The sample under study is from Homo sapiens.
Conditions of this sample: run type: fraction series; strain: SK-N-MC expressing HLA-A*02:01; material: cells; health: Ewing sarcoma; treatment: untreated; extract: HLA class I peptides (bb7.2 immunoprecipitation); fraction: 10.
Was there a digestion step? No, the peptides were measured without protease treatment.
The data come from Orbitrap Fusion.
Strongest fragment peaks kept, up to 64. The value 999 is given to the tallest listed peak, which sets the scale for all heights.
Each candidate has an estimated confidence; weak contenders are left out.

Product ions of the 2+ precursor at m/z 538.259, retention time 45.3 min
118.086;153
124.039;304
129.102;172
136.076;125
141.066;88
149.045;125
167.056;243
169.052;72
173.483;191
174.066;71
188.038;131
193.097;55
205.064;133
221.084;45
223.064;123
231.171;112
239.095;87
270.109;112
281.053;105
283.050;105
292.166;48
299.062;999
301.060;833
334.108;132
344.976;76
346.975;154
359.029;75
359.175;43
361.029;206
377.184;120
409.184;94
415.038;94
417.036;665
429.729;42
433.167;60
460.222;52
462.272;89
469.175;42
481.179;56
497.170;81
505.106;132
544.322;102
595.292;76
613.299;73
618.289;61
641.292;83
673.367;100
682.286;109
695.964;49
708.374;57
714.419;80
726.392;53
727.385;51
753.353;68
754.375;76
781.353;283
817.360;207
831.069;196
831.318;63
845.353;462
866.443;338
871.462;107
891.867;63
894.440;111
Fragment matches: y(1) +V = 118.086, y(2) +L = 231.171, y(7) = 871.462, b(2) +GM(ox) = 205.064, b(3) +E = 334.108, b(4) +Y = 497.170, b(6) +KG = 682.286, b(7) +Y = 845.353, b(2)-CH4SO = 141.066, b(3)-CH4SO = 270.109, b(6)-CH4SO = 618.289, b(7)-CH4SO = 781.353, b(8)-CH4SO = 894.440, a(4) = 469.175, a(7) = 817.360, imm. Y = 136.076
Putative peptide: GM(ox)EYKGYLV
ID confidence: 90%
Lower-ranked matches: -
Elemental formula: C49H74N10O15S | Calculated monoisotopic mass: 1074.5056 Da | Intensity explained: 24% | Cleavages seen: 6 of 8 | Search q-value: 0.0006 | Precursor neutral mass: 1074.503 Da | Order not fixed by the main ion series: G1-M2, K5-G6